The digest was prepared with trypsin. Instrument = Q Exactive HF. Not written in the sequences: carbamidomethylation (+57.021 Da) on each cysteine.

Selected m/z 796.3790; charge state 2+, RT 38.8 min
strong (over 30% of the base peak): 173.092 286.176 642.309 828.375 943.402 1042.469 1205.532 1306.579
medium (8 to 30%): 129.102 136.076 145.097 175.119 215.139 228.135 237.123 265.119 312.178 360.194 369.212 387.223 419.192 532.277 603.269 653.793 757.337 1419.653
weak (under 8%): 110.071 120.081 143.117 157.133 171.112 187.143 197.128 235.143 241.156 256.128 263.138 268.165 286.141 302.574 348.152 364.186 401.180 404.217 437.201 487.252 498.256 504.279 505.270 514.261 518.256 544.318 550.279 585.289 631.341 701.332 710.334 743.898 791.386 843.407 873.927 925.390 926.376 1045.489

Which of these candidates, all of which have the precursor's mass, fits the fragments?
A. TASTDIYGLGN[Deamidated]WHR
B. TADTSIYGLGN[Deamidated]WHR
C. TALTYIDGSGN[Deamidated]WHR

C, peptide TALTYIDGSGN[Deamidated]WHR. Matched ions (b and y): 6 for A, 6 for B and 14 for C.

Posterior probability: 0.95
Annotated peaks: 1042.47 -> y9, 173.09 -> b2, 1205.53 -> y10, 1306.58 -> y11, 286.18 -> b3, 369.21 -> b4-H2O, 145.10 -> a2, 175.12 -> y1, 387.22 -> b4, 757.34 -> y6, 215.14 -> int(LT), 265.12 -> int(TY), 237.12 -> int(TY-CO), 532.28 -> b5-H2O, 136.08 -> immonium Y, 653.79 -> y11++, 312.18 -> y2, 603.27 -> y10++, 1419.65 -> y12, 710.33 -> y12++, 268.17 -> b3-H2O, 187.14 -> int(LT-CO), 498.26 -> y3, 197.13 -> int(LT-H2O), 286.14 -> int(IDG), 701.33 -> y12-H2O++, 110.07 -> immonium H